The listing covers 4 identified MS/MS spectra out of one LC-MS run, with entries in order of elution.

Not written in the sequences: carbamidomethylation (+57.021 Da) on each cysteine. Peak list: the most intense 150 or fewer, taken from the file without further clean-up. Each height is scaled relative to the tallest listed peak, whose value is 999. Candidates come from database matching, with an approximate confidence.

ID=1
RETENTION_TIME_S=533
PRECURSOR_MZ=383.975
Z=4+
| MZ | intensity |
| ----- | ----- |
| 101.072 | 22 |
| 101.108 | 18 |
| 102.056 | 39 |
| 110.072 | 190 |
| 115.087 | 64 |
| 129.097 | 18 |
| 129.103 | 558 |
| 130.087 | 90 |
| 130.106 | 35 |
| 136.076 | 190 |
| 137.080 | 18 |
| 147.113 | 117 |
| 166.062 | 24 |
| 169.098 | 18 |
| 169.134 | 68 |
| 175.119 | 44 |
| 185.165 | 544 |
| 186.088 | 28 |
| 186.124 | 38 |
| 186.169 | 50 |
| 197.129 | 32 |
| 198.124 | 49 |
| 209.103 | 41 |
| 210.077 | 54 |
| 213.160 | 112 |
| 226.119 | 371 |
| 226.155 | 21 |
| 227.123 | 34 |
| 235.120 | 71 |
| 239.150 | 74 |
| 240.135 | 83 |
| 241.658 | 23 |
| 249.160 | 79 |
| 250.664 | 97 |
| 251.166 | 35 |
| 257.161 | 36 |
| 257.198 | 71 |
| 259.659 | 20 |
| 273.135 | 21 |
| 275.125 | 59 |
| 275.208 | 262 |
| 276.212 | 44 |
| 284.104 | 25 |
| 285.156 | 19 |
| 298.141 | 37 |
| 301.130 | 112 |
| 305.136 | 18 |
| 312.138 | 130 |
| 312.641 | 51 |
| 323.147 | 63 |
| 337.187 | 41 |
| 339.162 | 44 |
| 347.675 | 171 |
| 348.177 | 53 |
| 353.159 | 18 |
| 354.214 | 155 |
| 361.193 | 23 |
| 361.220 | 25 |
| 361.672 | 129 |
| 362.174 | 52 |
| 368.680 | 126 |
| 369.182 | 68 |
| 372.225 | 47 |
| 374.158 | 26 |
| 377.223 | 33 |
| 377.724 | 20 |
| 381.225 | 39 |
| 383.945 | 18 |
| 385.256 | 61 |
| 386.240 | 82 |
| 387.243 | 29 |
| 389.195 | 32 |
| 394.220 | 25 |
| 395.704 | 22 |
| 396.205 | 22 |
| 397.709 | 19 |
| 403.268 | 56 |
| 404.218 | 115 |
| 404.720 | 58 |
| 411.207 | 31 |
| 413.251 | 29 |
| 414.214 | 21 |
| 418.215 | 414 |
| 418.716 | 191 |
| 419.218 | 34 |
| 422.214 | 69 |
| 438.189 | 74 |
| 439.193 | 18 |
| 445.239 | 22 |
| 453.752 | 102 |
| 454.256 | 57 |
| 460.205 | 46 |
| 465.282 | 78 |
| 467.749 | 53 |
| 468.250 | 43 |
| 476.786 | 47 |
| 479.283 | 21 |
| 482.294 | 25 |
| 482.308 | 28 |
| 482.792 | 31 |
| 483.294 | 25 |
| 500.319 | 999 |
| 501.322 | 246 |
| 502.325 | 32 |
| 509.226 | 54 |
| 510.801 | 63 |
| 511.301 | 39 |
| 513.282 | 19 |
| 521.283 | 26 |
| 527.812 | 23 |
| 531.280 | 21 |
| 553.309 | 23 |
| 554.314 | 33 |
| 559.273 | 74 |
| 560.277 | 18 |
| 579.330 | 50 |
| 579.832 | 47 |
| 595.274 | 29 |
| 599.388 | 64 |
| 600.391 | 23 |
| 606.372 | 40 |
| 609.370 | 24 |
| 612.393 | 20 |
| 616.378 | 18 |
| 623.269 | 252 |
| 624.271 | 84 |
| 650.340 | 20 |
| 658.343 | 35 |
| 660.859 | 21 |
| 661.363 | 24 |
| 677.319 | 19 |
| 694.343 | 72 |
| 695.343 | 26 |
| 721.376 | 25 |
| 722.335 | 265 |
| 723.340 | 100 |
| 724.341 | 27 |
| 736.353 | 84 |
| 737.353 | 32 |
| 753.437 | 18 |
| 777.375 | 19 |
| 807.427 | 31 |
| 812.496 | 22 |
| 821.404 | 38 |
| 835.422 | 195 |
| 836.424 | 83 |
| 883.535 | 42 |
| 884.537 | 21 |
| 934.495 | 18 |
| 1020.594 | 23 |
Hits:
1. VIYHHANVVPQKK, 99%
Calculated mass: 1531.8623 Da
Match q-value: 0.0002
Residues whose order the peaks leave open: V1-I2
Annotation: 101.072 -> Imm-Q; 101.108 -> Imm-K; 110.072 -> Imm-H; 129.103 -> y1-18; 130.087 -> y1-17; 130.106 -> y1-18 M+1; 136.076 -> Imm-Y; 137.080 -> Imm-Y M+1; 147.113 -> y1; 169.134 -> internal VP-28; 185.165 -> a2; 186.088 -> internal AN; 186.169 -> a2 M+1; 197.129 -> internal VP; 198.124 -> internal PQ-28; 209.103 -> internal HA; 213.160 -> b2; 226.119 -> internal PQ; 227.123 -> internal PQ M+1; 250.664 -> y4^2+; 251.166 -> y4^2+ M+1; 257.161 -> internal QK; 257.198 -> y2-18; 273.135 -> internal YH-28; 275.125 -> internal HH; 275.208 -> y2; 276.212 -> y2 M+1; 285.156 -> internal ANV; 301.130 -> internal YH; 323.147 -> internal HAN; 354.214 -> internal PQK; 361.193 -> b6^2+; 385.256 -> y3-18; 386.240 -> y3-17; 387.243 -> y3-17 M+1; 403.268 -> y3; 414.214 -> internal IYH; 418.215 -> b7^2+; 418.716 -> b7^2+ M+1; 419.218 -> b7^2+ M+2; 422.214 -> internal HANV; 438.189 -> internal YHH; 439.193 -> internal YHH M+1; 460.205 -> internal HHAN; 467.749 -> b8^2+; 468.250 -> b8^2+ M+1; 482.308 -> y4-18; 500.319 -> y4; 501.322 -> y4 M+1; 502.325 -> y4 M+2; 509.226 -> internal YHHA; 510.801 -> y9^2+; 511.301 -> y9^2+ M+1; 513.282 -> b4; 579.330 -> y10^2+; 579.832 -> y10^2+ M+1; 599.388 -> y5; 600.391 -> y5 M+1; 650.340 -> b5; 660.859 -> y11^2+; 661.363 -> y11^2+ M+1; 721.376 -> b6; 807.427 -> a7; 812.496 -> y7; 835.422 -> b7; 836.424 -> b7 M+1; 883.535 -> y8; 884.537 -> y8 M+1; 934.495 -> b8; 1020.594 -> y9

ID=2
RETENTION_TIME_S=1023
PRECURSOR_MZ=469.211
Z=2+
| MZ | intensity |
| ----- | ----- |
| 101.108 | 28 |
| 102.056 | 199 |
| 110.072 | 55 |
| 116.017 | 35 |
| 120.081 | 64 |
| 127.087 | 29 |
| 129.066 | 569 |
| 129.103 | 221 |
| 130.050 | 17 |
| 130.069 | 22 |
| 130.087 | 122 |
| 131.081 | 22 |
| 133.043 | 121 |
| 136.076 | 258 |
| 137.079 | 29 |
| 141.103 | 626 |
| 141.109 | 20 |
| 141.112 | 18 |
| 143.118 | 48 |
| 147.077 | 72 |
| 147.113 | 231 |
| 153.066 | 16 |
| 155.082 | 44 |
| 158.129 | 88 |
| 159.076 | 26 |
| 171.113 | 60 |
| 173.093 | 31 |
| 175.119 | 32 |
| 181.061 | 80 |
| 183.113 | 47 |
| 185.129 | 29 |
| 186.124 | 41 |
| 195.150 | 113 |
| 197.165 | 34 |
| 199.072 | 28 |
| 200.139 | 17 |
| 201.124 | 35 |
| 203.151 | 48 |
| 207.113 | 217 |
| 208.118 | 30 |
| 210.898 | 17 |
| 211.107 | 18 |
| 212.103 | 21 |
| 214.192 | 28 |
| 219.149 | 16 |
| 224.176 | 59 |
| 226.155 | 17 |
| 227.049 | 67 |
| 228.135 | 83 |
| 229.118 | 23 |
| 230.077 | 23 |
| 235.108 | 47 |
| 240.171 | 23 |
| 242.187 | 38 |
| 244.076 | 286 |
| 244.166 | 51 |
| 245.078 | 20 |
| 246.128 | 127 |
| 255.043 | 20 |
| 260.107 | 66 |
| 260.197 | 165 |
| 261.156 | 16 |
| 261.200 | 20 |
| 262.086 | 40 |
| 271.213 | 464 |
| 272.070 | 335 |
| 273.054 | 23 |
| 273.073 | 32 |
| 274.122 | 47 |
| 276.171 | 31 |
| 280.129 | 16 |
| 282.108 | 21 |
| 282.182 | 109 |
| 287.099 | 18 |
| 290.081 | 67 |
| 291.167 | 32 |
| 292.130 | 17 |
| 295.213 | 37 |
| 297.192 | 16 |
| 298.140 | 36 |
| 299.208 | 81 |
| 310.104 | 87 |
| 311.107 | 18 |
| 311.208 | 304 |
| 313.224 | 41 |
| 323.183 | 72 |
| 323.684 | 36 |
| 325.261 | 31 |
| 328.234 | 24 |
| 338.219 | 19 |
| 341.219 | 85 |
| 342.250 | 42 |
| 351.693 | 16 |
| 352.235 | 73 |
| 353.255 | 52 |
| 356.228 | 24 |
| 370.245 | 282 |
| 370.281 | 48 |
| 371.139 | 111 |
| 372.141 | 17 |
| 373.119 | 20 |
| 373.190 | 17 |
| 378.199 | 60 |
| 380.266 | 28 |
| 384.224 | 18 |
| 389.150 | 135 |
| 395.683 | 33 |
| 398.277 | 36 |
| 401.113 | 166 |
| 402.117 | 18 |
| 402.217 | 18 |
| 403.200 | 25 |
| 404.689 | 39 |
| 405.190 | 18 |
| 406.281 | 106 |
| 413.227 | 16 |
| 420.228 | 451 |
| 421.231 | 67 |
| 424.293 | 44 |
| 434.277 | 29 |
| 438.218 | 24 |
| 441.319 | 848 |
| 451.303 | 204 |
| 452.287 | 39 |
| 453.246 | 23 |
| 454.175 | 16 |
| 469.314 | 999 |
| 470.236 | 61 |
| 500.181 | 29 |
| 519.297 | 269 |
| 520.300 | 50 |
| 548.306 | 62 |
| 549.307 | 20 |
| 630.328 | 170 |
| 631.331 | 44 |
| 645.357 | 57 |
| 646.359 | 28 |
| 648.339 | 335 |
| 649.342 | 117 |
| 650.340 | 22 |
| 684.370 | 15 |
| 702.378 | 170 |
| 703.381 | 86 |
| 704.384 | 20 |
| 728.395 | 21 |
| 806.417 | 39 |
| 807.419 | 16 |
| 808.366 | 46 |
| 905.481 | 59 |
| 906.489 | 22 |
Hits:
1. ECEVCIK, 99%
Calculated mass: 936.4045 Da
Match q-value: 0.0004
Residues whose order the peaks leave open: none
Annotation: 101.108 -> Imm-K; 102.056 -> a1; 129.103 -> y1-18; 130.087 -> y1-17; 133.043 -> Imm-C(cam); 147.113 -> y1; 242.187 -> y2-18; 260.197 -> y2; 261.200 -> y2 M+1; 262.086 -> a2; 272.070 -> b2-18; 273.073 -> b2-18 M+1; 290.081 -> b2; 371.139 -> internal CEV-18; 372.141 -> internal CEV-18 M+1; 373.190 -> internal VCI; 389.150 -> internal CEV; 395.683 -> y6-18^2+; 401.113 -> b3-18; 402.117 -> b3-18 M+1; 402.217 -> y3-18; 403.200 -> y3-17; 404.689 -> y6^2+; 405.190 -> y6^2+ M+1; 420.228 -> y3; 421.231 -> y3 M+1; 500.181 -> b4-18; 519.297 -> y4; 520.300 -> y4 M+1; 630.328 -> y5-18; 631.331 -> y5-18 M+1; 648.339 -> y5; 649.342 -> y5 M+1; 650.340 -> y5 M+2; 808.366 -> y6
Probably co-isolated: AYGPGLSSGK (2+), giving 235.108 -> b2; 291.167 -> y3; 292.130 -> b3; 378.199 -> y4; 548.306 -> y6; 645.357 -> y7; 702.378 -> y8

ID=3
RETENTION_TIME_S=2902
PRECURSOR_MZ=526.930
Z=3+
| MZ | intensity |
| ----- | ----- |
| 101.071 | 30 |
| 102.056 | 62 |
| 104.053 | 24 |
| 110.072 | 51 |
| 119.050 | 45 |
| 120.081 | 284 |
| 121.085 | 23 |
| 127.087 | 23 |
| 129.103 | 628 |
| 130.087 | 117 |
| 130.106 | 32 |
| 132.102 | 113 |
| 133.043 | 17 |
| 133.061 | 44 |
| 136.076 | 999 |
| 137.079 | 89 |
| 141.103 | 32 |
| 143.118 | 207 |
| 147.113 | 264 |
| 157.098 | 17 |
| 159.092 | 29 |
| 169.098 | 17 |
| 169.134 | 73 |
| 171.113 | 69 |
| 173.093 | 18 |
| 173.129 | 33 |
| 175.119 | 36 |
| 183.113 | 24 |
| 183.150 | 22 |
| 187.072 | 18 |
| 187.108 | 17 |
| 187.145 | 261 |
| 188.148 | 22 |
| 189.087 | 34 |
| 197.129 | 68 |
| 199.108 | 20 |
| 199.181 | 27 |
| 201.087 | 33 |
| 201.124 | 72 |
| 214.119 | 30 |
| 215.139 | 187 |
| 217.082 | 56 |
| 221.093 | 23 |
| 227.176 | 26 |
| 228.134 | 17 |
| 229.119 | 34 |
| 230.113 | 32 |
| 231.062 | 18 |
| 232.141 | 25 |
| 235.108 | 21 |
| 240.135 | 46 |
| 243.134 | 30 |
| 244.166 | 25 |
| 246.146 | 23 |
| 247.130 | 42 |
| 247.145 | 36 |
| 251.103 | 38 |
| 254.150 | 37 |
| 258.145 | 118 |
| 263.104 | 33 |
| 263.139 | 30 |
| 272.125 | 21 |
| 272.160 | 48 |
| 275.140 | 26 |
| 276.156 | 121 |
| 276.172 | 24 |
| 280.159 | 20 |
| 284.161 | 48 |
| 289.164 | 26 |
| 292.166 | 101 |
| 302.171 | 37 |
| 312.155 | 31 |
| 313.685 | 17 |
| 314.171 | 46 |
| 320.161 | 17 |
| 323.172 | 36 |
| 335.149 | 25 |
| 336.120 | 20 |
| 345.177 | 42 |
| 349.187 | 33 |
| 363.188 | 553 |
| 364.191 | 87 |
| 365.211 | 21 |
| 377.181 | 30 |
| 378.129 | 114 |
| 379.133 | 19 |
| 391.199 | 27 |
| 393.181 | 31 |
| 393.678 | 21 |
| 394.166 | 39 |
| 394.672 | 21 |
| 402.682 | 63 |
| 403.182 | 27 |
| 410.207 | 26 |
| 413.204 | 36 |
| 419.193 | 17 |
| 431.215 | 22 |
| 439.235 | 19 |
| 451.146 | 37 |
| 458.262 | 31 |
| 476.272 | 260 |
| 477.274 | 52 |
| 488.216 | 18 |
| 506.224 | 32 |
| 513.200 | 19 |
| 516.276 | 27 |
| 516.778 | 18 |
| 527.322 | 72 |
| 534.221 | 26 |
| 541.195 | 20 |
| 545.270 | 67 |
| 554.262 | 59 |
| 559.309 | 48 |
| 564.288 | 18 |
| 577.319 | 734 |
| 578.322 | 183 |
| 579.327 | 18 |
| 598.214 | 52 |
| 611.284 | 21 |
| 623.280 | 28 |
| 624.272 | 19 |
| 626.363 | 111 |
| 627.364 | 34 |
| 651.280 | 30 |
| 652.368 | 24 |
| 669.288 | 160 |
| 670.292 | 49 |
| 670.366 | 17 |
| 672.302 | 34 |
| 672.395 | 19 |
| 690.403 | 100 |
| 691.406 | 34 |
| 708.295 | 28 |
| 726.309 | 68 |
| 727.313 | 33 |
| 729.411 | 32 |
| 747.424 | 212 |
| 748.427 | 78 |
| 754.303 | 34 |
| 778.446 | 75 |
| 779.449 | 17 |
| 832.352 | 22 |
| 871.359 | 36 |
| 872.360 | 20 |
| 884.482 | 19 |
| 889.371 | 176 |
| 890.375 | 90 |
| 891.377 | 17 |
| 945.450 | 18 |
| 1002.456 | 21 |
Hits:
1. YKFDDYGITLSEK, 99%
Calculated mass: 1577.7613 Da
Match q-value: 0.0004
Residues whose order the peaks leave open: Y1-K2
Annotation: 102.056 -> Imm-E; 120.081 -> Imm-F; 121.085 -> Imm-F M+1; 129.103 -> y1-18; 130.087 -> y1-17; 130.106 -> y1-18 M+1; 136.076 -> Imm-Y; 137.079 -> Imm-Y M+1; 143.118 -> internal GI-28; 147.113 -> y1; 171.113 -> internal GI; 173.093 -> y3-18^2+; 173.129 -> internal LS-28; 183.113 -> internal LS-18; 187.145 -> internal IT-28; 188.148 -> internal IT-28 M+1; 189.087 -> internal SE-28; 197.129 -> internal IT-18; 201.124 -> internal LS; 215.139 -> internal IT; 217.082 -> internal SE; 221.093 -> internal YG; 231.062 -> internal DD; 235.108 -> internal FD-28; 254.150 -> internal GIT-18; 258.145 -> y2-18; 263.104 -> internal FD; 272.160 -> internal GIT; 275.140 -> b2-17; 276.156 -> y2; 276.172 -> internal KF; 280.159 -> y5-18^2+; 284.161 -> internal TLS-18; 289.164 -> y5^2+; 292.166 -> b2; 302.171 -> internal TLS; 335.149 -> b5^2+; 336.120 -> internal DYG; 345.177 -> y3-18; 363.188 -> y3; 364.191 -> y3 M+1; 365.211 -> y7-18^2+; 378.129 -> internal FDD; 379.133 -> internal FDD M+1; 391.199 -> internal KFD; 431.215 -> internal TLSE; 439.235 -> b3; 451.146 -> internal DDYG; 458.262 -> y4-18; 476.272 -> y4; 477.274 -> y4 M+1; 506.224 -> internal KFDD; 541.195 -> internal FDDY; 554.262 -> b4; 559.309 -> y5-18; 577.319 -> y5; 578.322 -> y5 M+1; 579.327 -> y5 M+2; 651.280 -> b5-18; 669.288 -> b5; 670.292 -> b5 M+1; 672.395 -> y6-18; 690.403 -> y6; 691.406 -> y6 M+1; 729.411 -> y7-18; 747.424 -> y7; 748.427 -> y7 M+1; 832.352 -> b6; 871.359 -> b7-18; 872.360 -> b7-18 M+1; 889.371 -> b7; 890.375 -> b7 M+1; 891.377 -> b7 M+2; 1002.456 -> b8

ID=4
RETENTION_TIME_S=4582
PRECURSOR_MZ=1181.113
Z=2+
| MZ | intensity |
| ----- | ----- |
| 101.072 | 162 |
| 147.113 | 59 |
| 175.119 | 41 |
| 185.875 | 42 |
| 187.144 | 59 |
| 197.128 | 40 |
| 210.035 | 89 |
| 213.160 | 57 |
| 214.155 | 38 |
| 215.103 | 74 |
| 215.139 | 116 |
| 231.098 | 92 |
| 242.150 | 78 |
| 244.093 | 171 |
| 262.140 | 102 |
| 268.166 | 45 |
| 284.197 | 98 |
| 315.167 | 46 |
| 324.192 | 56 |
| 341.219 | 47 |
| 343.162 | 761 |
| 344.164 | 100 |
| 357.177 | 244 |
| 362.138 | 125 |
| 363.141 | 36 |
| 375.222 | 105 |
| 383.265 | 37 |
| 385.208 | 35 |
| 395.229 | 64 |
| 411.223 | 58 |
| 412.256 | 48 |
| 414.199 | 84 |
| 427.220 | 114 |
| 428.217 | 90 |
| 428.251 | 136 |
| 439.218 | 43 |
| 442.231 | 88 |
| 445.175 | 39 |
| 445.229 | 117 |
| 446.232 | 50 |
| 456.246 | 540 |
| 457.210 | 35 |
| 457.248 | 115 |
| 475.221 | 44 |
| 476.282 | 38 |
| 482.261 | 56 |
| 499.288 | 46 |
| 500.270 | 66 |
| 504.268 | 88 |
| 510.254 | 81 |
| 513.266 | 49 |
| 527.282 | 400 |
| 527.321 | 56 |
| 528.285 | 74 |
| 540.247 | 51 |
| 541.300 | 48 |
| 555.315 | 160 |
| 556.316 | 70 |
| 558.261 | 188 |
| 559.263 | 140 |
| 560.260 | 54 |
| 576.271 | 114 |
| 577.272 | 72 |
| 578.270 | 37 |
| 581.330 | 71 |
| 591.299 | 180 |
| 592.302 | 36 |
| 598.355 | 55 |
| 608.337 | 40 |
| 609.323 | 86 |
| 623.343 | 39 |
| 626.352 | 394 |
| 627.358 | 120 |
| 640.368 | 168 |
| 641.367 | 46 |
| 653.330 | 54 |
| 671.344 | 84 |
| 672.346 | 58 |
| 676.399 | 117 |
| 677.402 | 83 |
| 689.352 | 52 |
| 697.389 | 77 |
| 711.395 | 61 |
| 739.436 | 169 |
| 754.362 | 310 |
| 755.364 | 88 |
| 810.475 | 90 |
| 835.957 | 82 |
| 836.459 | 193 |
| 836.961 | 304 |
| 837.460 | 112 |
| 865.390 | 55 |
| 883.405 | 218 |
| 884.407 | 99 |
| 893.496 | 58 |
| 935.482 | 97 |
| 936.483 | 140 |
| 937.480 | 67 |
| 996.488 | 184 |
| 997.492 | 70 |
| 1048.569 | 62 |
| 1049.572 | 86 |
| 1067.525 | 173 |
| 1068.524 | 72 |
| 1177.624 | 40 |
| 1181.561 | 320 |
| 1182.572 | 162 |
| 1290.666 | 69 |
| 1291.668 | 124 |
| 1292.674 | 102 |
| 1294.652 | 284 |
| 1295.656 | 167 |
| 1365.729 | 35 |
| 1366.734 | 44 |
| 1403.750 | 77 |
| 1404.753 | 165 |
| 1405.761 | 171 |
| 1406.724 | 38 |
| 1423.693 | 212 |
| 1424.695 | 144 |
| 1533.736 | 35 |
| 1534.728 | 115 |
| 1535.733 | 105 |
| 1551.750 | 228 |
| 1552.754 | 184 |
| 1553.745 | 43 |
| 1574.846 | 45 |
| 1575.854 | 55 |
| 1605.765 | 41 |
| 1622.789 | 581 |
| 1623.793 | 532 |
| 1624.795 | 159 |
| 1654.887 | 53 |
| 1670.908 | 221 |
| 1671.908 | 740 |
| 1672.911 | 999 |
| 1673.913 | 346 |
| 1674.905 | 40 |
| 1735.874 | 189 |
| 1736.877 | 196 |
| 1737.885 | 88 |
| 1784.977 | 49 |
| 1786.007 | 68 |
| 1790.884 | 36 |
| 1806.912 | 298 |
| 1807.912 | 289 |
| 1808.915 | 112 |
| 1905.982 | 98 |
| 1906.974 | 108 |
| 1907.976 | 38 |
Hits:
1. VDQIVAIAQELNALEYSEIDK, 99%
Calculated mass: 2360.2111 Da
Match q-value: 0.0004
Residues whose order the peaks leave open: V1-D2, L11-N12
Annotation: 101.072 -> Imm-Q; 147.113 -> y1; 213.160 -> internal IV; 214.155 -> internal QI-28; 215.103 -> b2; 242.150 -> internal QI; 244.093 -> internal DQ; 262.140 -> y2; 284.197 -> internal IVA; 315.167 -> a3; 341.219 -> internal QIV; 343.162 -> b3; 344.164 -> b3 M+1; 357.177 -> internal DQI; 375.222 -> y3; 412.256 -> internal QIVA; 428.217 -> internal ELNA; 428.251 -> a4; 439.218 -> b4-17; 442.231 -> internal IAQE; 456.246 -> b4; 457.248 -> b4 M+1; 504.268 -> y4; 527.321 -> a5; 555.315 -> b5; 556.316 -> b5 M+1; 591.299 -> y5; 592.302 -> y5 M+1; 598.355 -> a6; 608.337 -> b6-18; 609.323 -> b6-17; 626.352 -> b6; 627.358 -> b6 M+1; 739.436 -> b7; 754.362 -> y6; 755.364 -> y6 M+1; 810.475 -> b8; 865.390 -> y7-18; 883.405 -> y7; 884.407 -> y7 M+1; 996.488 -> y8; 997.492 -> y8 M+1; 1049.572 -> b10-18; 1067.525 -> y9; 1068.524 -> y9 M+1; 1294.652 -> y11; 1295.656 -> y11 M+1; 1365.729 -> b13; 1366.734 -> b13 M+1; 1423.693 -> y12; 1424.695 -> y12 M+1; 1533.736 -> y13-18; 1534.728 -> y13-17; 1535.733 -> y13-17 M+1; 1551.750 -> y13; 1552.754 -> y13 M+1; 1553.745 -> y13 M+2; 1605.765 -> y14-17; 1622.789 -> y14; 1623.793 -> y14 M+1; 1624.795 -> y14 M+2; 1735.874 -> y15; 1736.877 -> y15 M+1; 1737.885 -> y15 M+2; 1806.912 -> y16; 1807.912 -> y16 M+1; 1808.915 -> y16 M+2; 1905.982 -> y17; 1906.974 -> y17 M+1; 1907.976 -> y17 M+2

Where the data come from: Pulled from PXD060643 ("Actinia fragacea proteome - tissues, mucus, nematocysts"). The origin of the sample is Actinia fragacea. Sample details: extract: SDT buffer protein extract, trypsin digest. Digestion enzyme: trypsin. Instrument and fragmentation method: Q Exactive HF, HCD.